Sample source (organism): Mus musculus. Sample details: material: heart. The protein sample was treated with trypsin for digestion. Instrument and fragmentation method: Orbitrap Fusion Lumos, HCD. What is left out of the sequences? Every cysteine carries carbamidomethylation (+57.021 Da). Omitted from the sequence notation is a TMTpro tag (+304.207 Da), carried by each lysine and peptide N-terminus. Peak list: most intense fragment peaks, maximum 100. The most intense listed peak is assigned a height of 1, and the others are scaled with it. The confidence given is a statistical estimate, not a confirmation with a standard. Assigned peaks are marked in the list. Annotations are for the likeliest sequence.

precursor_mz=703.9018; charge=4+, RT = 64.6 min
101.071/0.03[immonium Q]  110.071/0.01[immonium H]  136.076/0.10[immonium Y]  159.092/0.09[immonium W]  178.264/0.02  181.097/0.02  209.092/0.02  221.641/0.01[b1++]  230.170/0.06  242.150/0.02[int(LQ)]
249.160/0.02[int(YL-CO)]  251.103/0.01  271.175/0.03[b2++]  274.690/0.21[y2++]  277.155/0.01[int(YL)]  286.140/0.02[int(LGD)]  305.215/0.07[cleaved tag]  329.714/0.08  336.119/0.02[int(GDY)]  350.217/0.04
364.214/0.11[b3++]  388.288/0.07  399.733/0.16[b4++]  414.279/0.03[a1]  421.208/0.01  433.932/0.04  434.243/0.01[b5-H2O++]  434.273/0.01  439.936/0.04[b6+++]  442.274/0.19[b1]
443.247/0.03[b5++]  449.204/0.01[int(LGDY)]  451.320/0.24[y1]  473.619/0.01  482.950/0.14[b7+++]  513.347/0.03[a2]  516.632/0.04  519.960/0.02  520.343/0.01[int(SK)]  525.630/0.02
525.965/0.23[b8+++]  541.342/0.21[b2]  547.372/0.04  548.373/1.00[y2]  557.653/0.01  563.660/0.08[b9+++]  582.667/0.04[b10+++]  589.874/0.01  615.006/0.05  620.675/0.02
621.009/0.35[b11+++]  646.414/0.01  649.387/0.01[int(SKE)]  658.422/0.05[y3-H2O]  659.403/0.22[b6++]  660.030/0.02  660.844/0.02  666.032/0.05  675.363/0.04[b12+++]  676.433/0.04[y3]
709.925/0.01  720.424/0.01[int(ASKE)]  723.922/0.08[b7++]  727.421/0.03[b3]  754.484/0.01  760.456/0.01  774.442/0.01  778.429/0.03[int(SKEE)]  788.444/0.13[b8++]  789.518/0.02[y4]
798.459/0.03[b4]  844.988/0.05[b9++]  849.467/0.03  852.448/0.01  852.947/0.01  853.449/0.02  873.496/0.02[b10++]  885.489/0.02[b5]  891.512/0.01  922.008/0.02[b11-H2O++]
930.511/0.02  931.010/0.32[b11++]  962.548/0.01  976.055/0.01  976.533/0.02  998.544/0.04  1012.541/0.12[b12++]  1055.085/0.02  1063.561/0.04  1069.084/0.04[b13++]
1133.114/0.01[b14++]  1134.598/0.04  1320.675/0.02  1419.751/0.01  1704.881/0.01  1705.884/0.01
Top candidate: HVWASKEELGDYLQPK
Conf.: 99%
Alternatives: none
Molecular formula: C111[13C]21H205N25[15N]6O35
Mass error: +1.4 ppm
Explained intensity: 82%
Cleavages seen: 15 of 15
Organism: Mus musculus
Observed mass: 2811.578 Da
Order not fixed by the main ion series: none